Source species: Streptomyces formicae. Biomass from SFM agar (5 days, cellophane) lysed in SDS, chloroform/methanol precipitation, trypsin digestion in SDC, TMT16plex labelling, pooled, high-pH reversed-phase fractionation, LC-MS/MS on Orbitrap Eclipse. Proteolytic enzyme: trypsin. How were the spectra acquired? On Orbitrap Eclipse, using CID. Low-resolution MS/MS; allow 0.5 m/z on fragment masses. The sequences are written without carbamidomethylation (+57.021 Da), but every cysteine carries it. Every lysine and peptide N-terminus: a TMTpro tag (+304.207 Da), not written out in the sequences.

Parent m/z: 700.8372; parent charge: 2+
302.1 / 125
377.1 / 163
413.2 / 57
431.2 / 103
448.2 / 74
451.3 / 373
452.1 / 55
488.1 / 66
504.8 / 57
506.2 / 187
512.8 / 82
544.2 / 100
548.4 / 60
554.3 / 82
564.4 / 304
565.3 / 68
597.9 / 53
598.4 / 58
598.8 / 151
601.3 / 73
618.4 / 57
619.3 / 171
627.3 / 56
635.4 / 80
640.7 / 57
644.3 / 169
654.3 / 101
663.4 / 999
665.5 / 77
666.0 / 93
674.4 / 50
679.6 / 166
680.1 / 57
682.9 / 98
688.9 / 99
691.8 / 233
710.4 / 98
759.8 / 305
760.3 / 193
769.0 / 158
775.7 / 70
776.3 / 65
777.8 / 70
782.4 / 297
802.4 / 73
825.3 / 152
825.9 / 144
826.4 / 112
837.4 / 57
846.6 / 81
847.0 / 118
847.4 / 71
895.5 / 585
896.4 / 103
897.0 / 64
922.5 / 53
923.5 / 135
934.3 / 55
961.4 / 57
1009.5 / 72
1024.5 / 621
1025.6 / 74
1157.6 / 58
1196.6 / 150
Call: SFGWLEDGEG
Estimated probability: 99%
Next best: none in contention
Modifications: only the fixed ones; Calculated monoisotopic mass: 1399.6581 Da; Error: +1.3 ppm; Intensity explained: 31%; Cleavages seen: 5 of 9; From protein: Glycerol kinase (glpK, A0A291Q3S2); Position in protein: 497-506; Taxon: Streptomyces formicae; Order not fixed by the main ion series: F2-W4, D7-G8, E9-G10
Peak identities:
302.1 / 125 <?>
377.1 / 163 <y(4)>
413.2 / 57 <?>
431.2 / 103 <?>
448.2 / 74 <?>
451.3 / 373 <?>
452.1 / 55 <?>
488.1 / 66 <y(5)-H2O>
504.8 / 57 <?>
506.2 / 187 <y(5)>
512.8 / 82 <?>
544.2 / 100 <?>
548.4 / 60 <?>
554.3 / 82 <?>
564.4 / 304 <?>
565.3 / 68 <?>
597.9 / 53 <?>
598.4 / 58 <?>
598.8 / 151 <?>
601.3 / 73 <y(6)-H2O>
618.4 / 57 <?>
619.3 / 171 <y(6)>
627.3 / 56 <?>
635.4 / 80 <?>
640.7 / 57 <?>
644.3 / 169 <?>
654.3 / 101 <?>
663.4 / 999 <?>
665.5 / 77 <?>
666.0 / 93 <?>
674.4 / 50 <?>
679.6 / 166 <?>
680.1 / 57 <?>
682.9 / 98 <?>
688.9 / 99 <?>
691.8 / 233 <precursor-H2O++>
710.4 / 98 <?>
759.8 / 305 <?>
760.3 / 193 <?>
769.0 / 158 <?>
775.7 / 70 <?>
776.3 / 65 <?>
777.8 / 70 <?>
782.4 / 297 <b(4)>
802.4 / 73 <?>
825.3 / 152 <?>
825.9 / 144 <?>
826.4 / 112 <?>
837.4 / 57 <?>
846.6 / 81 <?>
847.0 / 118 <?>
847.4 / 71 <?>
895.5 / 585 <b(5)>
896.4 / 103 <b(5) isotope>
897.0 / 64 <?>
922.5 / 53 <?>
923.5 / 135 <?>
934.3 / 55 <?>
961.4 / 57 <?>
1009.5 / 72 <y(9)>
1024.5 / 621 <b(6)>
1025.6 / 74 <b(6) isotope>
1157.6 / 58 <?>
1196.6 / 150 <b(8)>